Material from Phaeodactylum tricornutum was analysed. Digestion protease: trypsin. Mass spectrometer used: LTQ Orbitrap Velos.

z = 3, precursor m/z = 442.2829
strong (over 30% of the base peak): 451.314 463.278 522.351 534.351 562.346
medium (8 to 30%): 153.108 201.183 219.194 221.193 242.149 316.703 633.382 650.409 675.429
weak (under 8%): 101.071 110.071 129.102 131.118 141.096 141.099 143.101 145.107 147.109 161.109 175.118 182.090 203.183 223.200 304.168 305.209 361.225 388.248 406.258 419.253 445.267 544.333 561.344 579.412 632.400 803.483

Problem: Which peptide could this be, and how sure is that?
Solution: [+304.2054]-TGVIQAK[+304.2054] (near certain)

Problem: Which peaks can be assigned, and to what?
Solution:
101.07  Q immonium
242.15  internal-IQ
305.21  tag ion
406.26  b1
445.27  b2-H2O
451.31  y1
463.28  b2
522.35  y2
534.35  a3
544.33  b3-H2O
562.35  b3
632.40  y3-H2O
633.38  y3-NH3
650.41  y3
675.43  b4
803.48  b5

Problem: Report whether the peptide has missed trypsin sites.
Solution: Zero.

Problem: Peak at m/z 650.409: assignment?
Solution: It is y3 at m/z 650.409: the last 3 residues (QAK), charge 1+.

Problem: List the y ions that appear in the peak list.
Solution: y1, y2 and y3.

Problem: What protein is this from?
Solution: Carbonic anhydrase (CA, Q945G8), residues 218 to 224 (not unique: other genes encoding it, 1).